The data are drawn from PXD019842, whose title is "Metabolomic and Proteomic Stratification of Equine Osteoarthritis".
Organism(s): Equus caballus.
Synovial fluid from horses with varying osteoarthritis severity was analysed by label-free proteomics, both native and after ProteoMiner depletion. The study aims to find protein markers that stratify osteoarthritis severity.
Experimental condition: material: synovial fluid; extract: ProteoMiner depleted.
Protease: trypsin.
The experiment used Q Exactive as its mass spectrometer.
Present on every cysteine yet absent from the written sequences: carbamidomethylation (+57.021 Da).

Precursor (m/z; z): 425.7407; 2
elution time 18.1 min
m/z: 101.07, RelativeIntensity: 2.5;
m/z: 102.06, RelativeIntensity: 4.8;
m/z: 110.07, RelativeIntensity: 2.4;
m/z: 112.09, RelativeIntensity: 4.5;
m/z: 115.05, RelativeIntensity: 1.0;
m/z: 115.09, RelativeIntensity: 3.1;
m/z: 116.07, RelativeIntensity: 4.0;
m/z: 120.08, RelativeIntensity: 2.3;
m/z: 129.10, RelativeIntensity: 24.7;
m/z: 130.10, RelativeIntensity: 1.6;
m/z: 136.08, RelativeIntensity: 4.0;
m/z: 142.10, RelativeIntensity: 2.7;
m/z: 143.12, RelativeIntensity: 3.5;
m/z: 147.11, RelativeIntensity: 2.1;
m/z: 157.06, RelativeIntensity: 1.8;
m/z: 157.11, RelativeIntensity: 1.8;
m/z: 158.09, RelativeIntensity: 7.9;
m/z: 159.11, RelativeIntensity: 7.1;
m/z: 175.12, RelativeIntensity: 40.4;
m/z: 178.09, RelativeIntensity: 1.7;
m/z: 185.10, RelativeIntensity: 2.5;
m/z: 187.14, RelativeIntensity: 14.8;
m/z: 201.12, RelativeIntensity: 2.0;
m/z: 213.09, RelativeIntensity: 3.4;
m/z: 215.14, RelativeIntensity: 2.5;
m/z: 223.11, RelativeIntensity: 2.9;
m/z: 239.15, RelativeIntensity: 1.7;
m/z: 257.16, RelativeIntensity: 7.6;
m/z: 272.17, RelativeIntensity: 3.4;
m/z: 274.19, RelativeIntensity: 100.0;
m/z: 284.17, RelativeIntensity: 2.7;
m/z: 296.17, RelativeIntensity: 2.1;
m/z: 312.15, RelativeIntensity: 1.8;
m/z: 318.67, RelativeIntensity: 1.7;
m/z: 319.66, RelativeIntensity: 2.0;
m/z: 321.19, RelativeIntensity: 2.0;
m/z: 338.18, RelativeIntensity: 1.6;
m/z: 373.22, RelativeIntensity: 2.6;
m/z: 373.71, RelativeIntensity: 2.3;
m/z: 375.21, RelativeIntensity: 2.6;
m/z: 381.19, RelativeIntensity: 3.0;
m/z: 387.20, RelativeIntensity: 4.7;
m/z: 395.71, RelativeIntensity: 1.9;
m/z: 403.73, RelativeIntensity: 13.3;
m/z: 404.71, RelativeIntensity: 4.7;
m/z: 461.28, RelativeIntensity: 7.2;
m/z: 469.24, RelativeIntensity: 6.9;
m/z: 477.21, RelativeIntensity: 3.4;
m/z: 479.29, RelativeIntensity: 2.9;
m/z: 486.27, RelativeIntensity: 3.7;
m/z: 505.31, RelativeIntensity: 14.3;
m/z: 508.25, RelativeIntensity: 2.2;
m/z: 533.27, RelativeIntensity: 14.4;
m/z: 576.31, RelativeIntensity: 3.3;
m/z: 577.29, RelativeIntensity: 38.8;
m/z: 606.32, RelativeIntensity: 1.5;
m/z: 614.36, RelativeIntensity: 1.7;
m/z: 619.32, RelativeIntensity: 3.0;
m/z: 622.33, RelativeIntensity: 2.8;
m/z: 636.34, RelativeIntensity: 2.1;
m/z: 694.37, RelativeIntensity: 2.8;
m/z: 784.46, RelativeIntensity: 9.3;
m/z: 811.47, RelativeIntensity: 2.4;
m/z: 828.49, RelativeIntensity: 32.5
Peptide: TIKPDVR plus a sodium ion in place of a proton (+21.982 Da), site not determined
Confidence in the match: 0.90
Source protein: Fibronectin (FN1, Q28377); Position in protein: 1951-1957; Protein's organism: Equus caballus
Ions assigned: 175.12 (y1+); 274.19 (y2+); 508.25 (y4+); 636.34 (y5+); 318.67 (y5++); 375.21 (y6++); 215.14 (b2+); 577.29 (b5+); 157.11 (y1-H2O+); 158.09 (y1-NH3+); 257.16 (y2-NH3+); 619.32 (y5-NH3+); 187.14 (a2+); 112.09 (Imm-R-NH3)